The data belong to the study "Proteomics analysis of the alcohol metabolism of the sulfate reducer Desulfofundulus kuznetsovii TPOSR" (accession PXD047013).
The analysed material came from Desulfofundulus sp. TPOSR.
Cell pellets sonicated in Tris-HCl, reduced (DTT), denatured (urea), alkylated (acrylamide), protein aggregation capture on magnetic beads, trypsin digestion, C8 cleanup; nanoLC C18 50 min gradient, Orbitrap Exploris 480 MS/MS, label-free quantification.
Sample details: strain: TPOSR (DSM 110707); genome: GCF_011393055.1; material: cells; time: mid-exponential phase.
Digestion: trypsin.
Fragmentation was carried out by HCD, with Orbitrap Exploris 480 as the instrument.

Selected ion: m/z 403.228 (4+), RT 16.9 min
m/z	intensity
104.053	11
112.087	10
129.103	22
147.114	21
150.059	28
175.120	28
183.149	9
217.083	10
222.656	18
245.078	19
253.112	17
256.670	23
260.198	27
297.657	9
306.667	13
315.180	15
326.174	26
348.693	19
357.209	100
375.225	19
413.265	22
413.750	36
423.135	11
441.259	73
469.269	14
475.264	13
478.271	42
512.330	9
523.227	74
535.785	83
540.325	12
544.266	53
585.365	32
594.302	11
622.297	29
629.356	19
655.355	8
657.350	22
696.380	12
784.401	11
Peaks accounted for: 175.120 (y1); 222.656 (y3^2); 357.209 (y6^2); 413.750 (y7^2); 478.271 (y8^2); 535.785 (y9^2); 441.259 (b5); 540.325 (b6); 655.355 (b7); 784.401 (b8); 696.380 (y6-NH3); 348.693 (y6-NH3^2); 469.269 (y8-H2O^2); 413.265 (a5); 512.330 (a6); 217.083 (int. DE-CO); 245.078 (int. DE); 112.087 (Imm-R-NH3)
Suggested sequence: GRVGAVDELPGDRLR, probability 99%
Modifications: none | Residues whose order the peaks leave open: G1-A5, P10-D12, R13-L14